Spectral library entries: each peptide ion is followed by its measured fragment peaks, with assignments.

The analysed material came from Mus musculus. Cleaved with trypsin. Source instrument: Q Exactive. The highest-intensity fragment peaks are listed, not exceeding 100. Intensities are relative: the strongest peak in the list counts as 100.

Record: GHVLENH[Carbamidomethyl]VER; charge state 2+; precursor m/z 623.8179
110.071 18 immonium H
122.071 13
150.066 7
158.964 6
167.092 37 a2+
175.119 18 y1+
178.061 30
186.124 2
195.087 100 b2+
209.139 4 HV-CO internal
237.134 2 HV internal
252.109 10
266.160 3 a3+
276.145 4 b3-H2O+
294.155 29 b3+
304.161 6 y2+
309.130 3 NH[Carbamidomethyl] internal
323.181 4
351.177 5
403.229 5 y3+
447.702 3
477.177 3
512.690 4
521.697 6
536.702 3
537.200 3
537.242 3 ENH[Carbamidomethyl]V internal
542.708 14
551.256 3 LENH[Carbamidomethyl] internal
551.712 21
566.719 16
590.230 4
606.299 4
650.326 7 b6+
694.323 3 y5-NH3+
711.351 10 y5+
840.394 11 y6+
953.477 29 y7+
1020.409 2
1052.547 14 y8+
ID confidence: 0.90

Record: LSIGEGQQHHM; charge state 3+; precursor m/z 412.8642
101.071 4 immonium Q
102.055 7 immonium E
104.053 5 immonium M
105.066 2
110.071 32 immonium H
120.081 2
124.039 3
125.107 5
128.107 9
129.066 2
129.102 3
136.076 1
138.066 2
138.091 3
141.066 9
143.118 3 IG-CO internal
150.058 3 y1+
155.118 6
156.077 2
159.076 11 GE-CO internal
169.061 3 GE-H2O internal
171.113 5 IG internal
173.128 100 a2+
183.112 4 b2-H2O+
186.087 4 GQ internal
187.071 12 GE internal
201.123 18 b2+
244.093 3 GEG internal
249.098 2
258.098 3
258.145 3 SIG internal
261.119 2
266.124 2 QH internal
269.106 3 y2-H2O+
275.125 10 HH internal
287.117 24 y2+
297.119 2
301.141 5
314.146 1 GQQ internal
369.160 5 y6++
385.172 2
388.155 1
416.165 1
416.665 2
423.209 2
424.175 12 y3+
433.681 2 y7++
451.204 3 GQQH internal
462.192 6 y8++
535.206 4 y4-NH3+
552.234 3 y4+
560.269 2
588.263 3
592.248 3
609.275 5
637.268 7
737.313 11 y6+
746.331 4
774.325 5
792.335 2
905.365 2 y8-H2O+
906.355 2 y8-NH3+
923.377 16 y8+
ID confidence: 0.99